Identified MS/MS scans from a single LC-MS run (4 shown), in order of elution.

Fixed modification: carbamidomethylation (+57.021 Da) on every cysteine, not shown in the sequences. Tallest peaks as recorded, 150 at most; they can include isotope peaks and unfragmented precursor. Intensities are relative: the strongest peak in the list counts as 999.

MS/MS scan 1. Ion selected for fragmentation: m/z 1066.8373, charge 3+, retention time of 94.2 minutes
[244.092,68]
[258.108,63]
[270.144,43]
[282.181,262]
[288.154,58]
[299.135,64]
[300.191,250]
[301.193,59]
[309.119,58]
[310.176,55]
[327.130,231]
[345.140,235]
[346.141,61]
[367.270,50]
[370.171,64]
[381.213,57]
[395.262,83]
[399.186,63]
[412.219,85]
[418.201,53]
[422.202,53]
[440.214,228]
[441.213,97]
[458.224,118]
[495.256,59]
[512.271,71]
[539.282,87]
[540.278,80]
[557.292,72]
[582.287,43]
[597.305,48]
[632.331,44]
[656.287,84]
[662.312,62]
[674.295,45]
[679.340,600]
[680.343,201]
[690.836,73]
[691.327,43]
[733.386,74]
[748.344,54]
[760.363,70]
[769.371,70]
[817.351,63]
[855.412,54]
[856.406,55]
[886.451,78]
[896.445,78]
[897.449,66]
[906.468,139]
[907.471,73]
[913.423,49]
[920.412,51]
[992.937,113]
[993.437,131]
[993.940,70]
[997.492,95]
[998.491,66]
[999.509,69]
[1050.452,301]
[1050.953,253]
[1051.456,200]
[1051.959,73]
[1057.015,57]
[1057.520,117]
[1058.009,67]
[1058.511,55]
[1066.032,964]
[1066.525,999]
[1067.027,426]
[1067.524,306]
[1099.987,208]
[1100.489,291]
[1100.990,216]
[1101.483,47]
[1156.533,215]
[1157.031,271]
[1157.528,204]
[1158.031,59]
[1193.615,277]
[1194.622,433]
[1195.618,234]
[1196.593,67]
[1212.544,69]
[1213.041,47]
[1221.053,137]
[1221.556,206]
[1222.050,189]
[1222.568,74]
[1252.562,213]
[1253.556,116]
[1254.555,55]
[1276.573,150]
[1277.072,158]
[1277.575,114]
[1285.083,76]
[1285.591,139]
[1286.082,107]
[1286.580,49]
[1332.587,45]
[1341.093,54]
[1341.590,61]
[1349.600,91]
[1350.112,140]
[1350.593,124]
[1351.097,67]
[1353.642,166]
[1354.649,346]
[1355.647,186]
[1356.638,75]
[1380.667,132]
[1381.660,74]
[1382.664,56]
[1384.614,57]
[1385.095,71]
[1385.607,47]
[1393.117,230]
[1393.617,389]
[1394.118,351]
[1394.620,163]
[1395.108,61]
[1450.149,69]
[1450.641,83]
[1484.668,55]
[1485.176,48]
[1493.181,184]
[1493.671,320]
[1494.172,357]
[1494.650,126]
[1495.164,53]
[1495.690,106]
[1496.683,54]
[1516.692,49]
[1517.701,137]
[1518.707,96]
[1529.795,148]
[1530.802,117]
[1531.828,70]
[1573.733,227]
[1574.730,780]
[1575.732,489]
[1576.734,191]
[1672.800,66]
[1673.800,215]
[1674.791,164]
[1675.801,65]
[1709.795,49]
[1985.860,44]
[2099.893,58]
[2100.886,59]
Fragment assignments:
244.09	internal-EGG
258.11	internal-EQ
270.14	internal-SLS-18
282.18	b(3)-18
288.15	internal-SLS
299.14	internal-PSN
300.19	b(3)
301.19	b(3) iso1
310.18	y(2)
327.13	internal-SEQ-18
345.14	internal-SEQ
346.14	internal-SEQ iso1
370.17	internal-PSNA
381.21	y(3)
395.26	b(4)-18
412.22	internal-LPSN
458.22	internal-LSEQ
495.26	y(4)
582.29	y(5)
662.31	y(6)-17
679.34	y(6)
680.34	y(6) iso1
690.84	y(13)^2
748.34	y(14)^2
855.41	y(16)^2
886.45	b(8)
906.47	y(9)
907.47	y(9) iso1
992.94	y(18)^2
993.44	y(18)^2 iso1
993.94	y(18)^2 iso2
1050.45	y(19)^2
1050.95	y(19)^2 iso1
1051.46	y(19)^2 iso2
1051.96	y(19)^2 iso3
1099.99	y(20)^2
1100.49	y(20)^2 iso1
1100.99	y(20)^2 iso2
1101.48	y(20)^2 iso3
1156.53	y(21)^2
1157.03	y(21)^2 iso1
1157.53	y(21)^2 iso2
1158.03	y(21)^2 iso3
1196.59	b(11)-17
1212.54	y(22)-17^2
1213.04	y(22)-17^2 iso1
1221.05	y(22)^2
1221.56	y(22)^2 iso1
1222.05	y(22)^2 iso2
1252.56	y(12)
1253.56	y(12) iso1
1254.56	y(12) iso2
1276.57	y(23)-17^2
1277.07	y(23)-17^2 iso1
1277.58	y(23)-17^2 iso2
1285.08	y(23)^2
1285.59	y(23)^2 iso1
1286.08	y(23)^2 iso2
1286.58	y(23)^2 iso3
1341.09	y(24)-17^2
1341.59	y(24)-17^2 iso1
1349.60	y(24)^2
1350.11	y(24)^2 iso1
1380.67	y(13)
1381.66	y(13) iso1
1382.66	y(13) iso2
1384.61	y(25)-17^2
1393.12	y(25)^2
1393.62	y(25)^2 iso1
1394.12	y(25)^2 iso2
1394.62	y(25)^2 iso3
1484.67	y(27)-17^2
1485.18	y(27)-17^2 iso1
1493.18	y(27)^2
1493.67	y(27)^2 iso1
1494.17	y(27)^2 iso2
1495.69	y(14)
1496.68	y(14) iso1
2099.89	y(19)
2100.89	y(19) iso1
Leading candidate: LVSLSEQELVDCDTIDKGCEGGLPSNAYK picked at isotope +1
How sure: firm
Backbone bonds with an ion: 20 of 28

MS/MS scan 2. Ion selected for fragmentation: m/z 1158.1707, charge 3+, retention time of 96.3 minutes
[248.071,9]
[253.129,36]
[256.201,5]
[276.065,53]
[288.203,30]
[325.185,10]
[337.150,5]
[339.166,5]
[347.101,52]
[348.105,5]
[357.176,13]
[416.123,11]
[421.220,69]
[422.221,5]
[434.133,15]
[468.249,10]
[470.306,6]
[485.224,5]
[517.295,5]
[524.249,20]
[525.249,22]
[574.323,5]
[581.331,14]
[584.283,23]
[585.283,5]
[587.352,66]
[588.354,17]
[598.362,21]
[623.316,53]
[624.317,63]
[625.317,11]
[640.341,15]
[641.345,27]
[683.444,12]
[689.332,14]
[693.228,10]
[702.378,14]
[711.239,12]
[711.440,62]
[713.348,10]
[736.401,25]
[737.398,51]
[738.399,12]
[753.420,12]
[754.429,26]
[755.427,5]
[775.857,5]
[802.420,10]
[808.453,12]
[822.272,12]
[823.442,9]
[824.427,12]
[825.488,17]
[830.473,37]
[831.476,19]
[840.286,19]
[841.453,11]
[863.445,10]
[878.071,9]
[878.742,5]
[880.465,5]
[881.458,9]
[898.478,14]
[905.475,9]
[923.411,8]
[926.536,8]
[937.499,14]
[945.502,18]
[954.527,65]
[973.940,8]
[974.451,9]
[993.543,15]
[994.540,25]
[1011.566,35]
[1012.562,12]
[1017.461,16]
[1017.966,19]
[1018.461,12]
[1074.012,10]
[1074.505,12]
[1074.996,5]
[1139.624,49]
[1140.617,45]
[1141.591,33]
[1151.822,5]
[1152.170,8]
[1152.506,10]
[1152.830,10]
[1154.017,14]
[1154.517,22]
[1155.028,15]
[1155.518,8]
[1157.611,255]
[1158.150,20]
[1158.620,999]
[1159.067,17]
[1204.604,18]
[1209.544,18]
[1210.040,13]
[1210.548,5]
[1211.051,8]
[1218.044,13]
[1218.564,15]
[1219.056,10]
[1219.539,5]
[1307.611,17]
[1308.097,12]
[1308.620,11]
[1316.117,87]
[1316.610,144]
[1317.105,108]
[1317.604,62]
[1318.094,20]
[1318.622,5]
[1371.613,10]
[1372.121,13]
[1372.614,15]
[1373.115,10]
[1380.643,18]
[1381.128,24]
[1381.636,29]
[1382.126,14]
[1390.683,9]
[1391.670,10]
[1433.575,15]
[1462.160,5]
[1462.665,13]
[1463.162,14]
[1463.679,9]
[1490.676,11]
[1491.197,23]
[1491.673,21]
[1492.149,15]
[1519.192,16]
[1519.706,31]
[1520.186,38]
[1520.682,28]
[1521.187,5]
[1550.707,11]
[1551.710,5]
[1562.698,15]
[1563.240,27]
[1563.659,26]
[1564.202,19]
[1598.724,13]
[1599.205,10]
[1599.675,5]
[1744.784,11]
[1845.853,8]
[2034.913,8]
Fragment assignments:
248.07	a(2)
276.07	b(2)
288.20	y(2)
325.19	internal-PVQ
347.10	b(3)
348.11	b(3) iso1
416.12	b(4)-18
434.13	b(4)
587.35	y(5)
588.35	y(5) iso1
693.23	b(7)-18
702.38	y(6)
711.24	b(7)
775.86	y(12)^2
822.27	b(8)-18
830.47	y(7)
831.48	y(7) iso1
840.29	b(8)
923.41	y(15)^2
945.50	y(8)
973.94	y(16)^2
1017.46	y(17)^2
1017.97	y(17)^2 iso1
1018.46	y(17)^2 iso2
1074.01	y(18)^2
1074.51	y(18)^2 iso1
1151.82	precursor-17^3
1154.02	y(19)^2
1154.52	y(19)^2 iso1
1155.03	y(19)^2 iso2
1204.60	y(10)
1209.54	y(20)-17^2
1210.04	y(20)-17^2 iso1
1210.55	y(20)-17^2 iso2
1211.05	y(20)-17^2 iso3
1218.04	y(20)^2
1307.61	y(22)-17^2
1316.12	y(22)^2
1316.61	y(22)^2 iso1
1317.11	y(22)^2 iso2
1317.60	y(22)^2 iso3
1371.61	y(23)-18^2
1372.12	y(23)-18^2 iso1
1372.61	y(23)-18^2 iso2
1373.12	y(23)-18^2 iso3
1380.64	y(23)^2
1390.68	y(11)
1433.58	b(25)-18^2
1462.16	y(24)^2
1462.67	y(24)^2 iso1
1463.16	y(24)^2 iso2
1490.68	y(25)^2
1519.19	y(26)^2
1519.71	y(26)^2 iso1
1550.71	y(12)
1551.71	y(12) iso1
1562.70	y(27)^2
1744.78	y(14)
1845.85	y(15)
Leading candidate: CDASGGYEPVQCLSTTGHCWCVDKDGIEIR picked at isotope +2
How sure: firm
Backbone bonds with an ion: 22 of 29

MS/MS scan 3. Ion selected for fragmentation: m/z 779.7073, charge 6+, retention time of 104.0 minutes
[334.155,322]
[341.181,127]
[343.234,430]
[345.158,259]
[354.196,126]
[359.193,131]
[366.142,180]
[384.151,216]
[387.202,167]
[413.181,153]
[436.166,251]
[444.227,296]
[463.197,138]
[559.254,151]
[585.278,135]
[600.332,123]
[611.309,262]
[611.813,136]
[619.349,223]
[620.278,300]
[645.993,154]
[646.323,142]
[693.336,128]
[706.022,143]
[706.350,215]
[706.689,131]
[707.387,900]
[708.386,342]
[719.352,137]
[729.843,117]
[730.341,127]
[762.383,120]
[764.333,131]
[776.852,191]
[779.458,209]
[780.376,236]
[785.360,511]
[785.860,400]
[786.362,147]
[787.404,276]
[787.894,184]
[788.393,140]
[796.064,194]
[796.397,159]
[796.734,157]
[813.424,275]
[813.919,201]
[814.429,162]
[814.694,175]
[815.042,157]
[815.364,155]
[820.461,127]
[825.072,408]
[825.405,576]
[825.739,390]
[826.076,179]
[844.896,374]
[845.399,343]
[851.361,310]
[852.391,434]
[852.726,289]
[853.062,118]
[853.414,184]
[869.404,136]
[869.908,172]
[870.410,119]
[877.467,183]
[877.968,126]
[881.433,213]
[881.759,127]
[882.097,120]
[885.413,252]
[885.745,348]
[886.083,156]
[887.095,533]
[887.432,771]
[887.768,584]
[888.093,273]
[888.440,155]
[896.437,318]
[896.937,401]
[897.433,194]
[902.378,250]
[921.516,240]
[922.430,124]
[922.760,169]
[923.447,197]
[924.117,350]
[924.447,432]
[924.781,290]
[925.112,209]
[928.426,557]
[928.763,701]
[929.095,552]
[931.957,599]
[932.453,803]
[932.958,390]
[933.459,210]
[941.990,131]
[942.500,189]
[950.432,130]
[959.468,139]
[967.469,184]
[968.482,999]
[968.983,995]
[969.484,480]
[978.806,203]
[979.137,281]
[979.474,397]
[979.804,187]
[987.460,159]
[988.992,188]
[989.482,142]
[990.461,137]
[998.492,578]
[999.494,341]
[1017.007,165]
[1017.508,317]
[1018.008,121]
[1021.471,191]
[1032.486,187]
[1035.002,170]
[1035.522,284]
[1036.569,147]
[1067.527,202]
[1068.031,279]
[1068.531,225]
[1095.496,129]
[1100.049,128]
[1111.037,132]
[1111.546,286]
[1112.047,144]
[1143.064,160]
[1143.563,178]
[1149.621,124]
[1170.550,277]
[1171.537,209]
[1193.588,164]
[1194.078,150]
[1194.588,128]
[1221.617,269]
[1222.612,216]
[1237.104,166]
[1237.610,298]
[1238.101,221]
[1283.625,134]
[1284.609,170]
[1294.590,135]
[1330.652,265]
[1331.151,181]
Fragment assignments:
341.18	internal-PDK
343.23	y(3)
345.16	internal-CIA
436.17	b(3)
444.23	internal-WEK
611.31	y(10)^2
611.81	y(10)^2 iso1
619.35	y(5)
719.35	b(6)
762.38	y(19)^3
776.85	b(14)-17^2
785.36	b(14)^2
785.86	b(14)^2 iso1
786.36	b(14)^2 iso2
796.06	y(20)^3
796.40	y(20)^3 iso1
796.73	y(20)^3 iso2
813.42	y(14)^2
813.92	y(14)^2 iso1
825.07	y(21)^3
825.41	y(21)^3 iso1
825.74	y(21)^3 iso2
826.08	y(21)^3 iso3
869.40	b(16)^2
869.91	b(16)^2 iso1
870.41	b(16)^2 iso2
877.47	y(15)^2
877.97	y(15)^2 iso1
881.43	y(7)
887.10	y(22)^3
887.43	y(22)^3 iso1
887.77	y(22)^3 iso2
941.99	y(16)^2
978.81	y(24)^3
979.14	y(24)^3 iso1
979.47	y(24)^3 iso2
979.80	y(24)^3 iso3
1143.06	y(19)^2
1143.56	y(19)^2 iso1
1193.59	y(20)^2
1221.62	y(10)
1222.61	y(10) iso1
1237.10	y(21)^2
1237.61	y(21)^2 iso1
Leading candidate: FQCIAVSGPTHDQQPAFQWSTSEWEKPLGHPDKFDFEPVK picked at isotope +2
How sure: good
Backbone bonds with an ion: 15 of 39

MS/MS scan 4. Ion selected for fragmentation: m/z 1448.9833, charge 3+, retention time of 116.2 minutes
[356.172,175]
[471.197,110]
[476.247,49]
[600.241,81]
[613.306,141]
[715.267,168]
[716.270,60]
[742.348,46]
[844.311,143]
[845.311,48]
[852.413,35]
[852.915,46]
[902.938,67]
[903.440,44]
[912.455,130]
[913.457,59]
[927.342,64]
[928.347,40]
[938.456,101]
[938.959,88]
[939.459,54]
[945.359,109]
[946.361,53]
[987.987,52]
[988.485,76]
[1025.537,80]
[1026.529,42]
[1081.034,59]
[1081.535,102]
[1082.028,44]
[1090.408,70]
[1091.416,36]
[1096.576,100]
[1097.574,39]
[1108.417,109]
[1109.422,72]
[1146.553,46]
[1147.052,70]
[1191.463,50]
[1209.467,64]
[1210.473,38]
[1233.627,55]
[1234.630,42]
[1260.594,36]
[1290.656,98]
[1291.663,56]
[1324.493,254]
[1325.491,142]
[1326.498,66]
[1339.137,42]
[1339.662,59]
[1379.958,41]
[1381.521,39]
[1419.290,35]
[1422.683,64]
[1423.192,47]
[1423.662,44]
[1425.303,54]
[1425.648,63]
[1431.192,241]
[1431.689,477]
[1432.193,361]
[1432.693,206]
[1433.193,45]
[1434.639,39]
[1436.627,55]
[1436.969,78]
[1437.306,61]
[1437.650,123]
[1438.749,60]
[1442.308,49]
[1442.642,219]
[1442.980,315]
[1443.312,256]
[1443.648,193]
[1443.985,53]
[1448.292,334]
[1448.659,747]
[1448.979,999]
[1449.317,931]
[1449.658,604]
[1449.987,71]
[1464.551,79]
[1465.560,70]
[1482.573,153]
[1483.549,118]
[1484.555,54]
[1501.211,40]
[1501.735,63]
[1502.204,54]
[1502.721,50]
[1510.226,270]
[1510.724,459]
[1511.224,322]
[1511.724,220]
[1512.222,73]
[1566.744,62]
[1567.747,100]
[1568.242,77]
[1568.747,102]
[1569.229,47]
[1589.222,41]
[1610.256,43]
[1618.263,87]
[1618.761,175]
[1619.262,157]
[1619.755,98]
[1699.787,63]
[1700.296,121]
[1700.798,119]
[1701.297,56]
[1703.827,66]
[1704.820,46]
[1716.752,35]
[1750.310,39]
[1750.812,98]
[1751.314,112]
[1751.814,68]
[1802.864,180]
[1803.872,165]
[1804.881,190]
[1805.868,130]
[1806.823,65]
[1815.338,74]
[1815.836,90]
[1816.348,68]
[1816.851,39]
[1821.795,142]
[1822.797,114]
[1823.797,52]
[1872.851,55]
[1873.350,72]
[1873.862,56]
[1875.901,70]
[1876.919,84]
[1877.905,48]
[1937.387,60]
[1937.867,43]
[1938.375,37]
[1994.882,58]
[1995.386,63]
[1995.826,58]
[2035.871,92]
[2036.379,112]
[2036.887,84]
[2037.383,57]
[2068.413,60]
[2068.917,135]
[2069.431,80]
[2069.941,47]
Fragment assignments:
356.17	b(3)
471.20	b(4)
476.25	y(4)
600.24	b(5)
613.31	y(5)
715.27	b(6)
716.27	b(6) iso1
742.35	y(6)
844.31	b(7)
845.31	b(7) iso1
852.41	y(15)^2
852.92	y(15)^2 iso1
902.94	y(16)^2
903.44	y(16)^2 iso1
912.46	y(8)
913.46	y(8) iso1
927.34	b(8)-18
928.35	b(8)-18 iso1
938.46	y(17)^2
938.96	y(17)^2 iso1
939.46	y(17)^2 iso2
945.36	b(8)
946.36	b(8) iso1
987.99	y(18)^2
988.49	y(18)^2 iso1
1025.54	y(9)
1081.03	y(19)^2
1081.54	y(19)^2 iso1
1082.03	y(19)^2 iso2
1090.41	b(9)-18
1091.42	b(9)-18 iso1
1096.58	y(10)
1097.57	y(10) iso1
1108.42	b(9)
1109.42	b(9) iso1
1146.55	y(20)^2
1147.05	y(20)^2 iso1
1191.46	b(10)-18
1209.47	b(10)
1210.47	b(10) iso1
1233.63	y(11)
1234.63	y(11) iso1
1290.66	y(12)
1291.66	y(12) iso1
1324.49	b(11)
1325.49	b(11) iso1
1326.50	b(11) iso2
1339.14	y(24)^2
1381.52	b(12)
1422.68	y(26)-17^2
1423.19	y(26)-17^2 iso1
1431.19	y(26)^2
1431.69	y(26)^2 iso1
1432.19	y(26)^2 iso2
1432.69	y(26)^2 iso3
1442.31	precursor-18^3
1442.64	precursor-17^3
1442.98	precursor-17^3 iso1
1443.31	precursor-17^3 iso2
1443.65	precursor-17^3 iso3
1464.55	b(13)-18
1465.56	b(13)-18 iso1
1482.57	b(13)
1501.21	y(28)-18^2
1510.23	y(28)^2
1510.72	y(28)^2 iso1
1511.22	y(28)^2 iso2
1511.72	y(28)^2 iso3
1567.75	y(29)^2
1568.24	y(29)^2 iso1
1568.75	y(29)^2 iso2
1618.26	y(30)^2
1618.76	y(30)^2 iso1
1619.26	y(30)^2 iso2
1619.76	y(30)^2 iso3
1699.79	y(31)^2
1700.30	y(31)^2 iso1
1700.80	y(31)^2 iso2
1701.30	y(31)^2 iso3
1703.83	y(15)
1704.82	y(15) iso1
1750.31	y(32)^2
1750.81	y(32)^2 iso1
1751.31	y(32)^2 iso2
1751.81	y(32)^2 iso3
1875.90	y(17)
1876.92	y(17) iso1
Leading candidate: AHFDEDETYTDGTPSGTNLMWVATHEFGHALGLEHSDVR picked at isotope +2
How sure: firm
Backbone bonds with an ion: 26 of 38

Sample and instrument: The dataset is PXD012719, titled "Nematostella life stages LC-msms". Species of origin: Nematostella vectensis. The protease used was trypsin. The peptide ions were fragmented by HCD; the mass spectrometer was Q Exactive.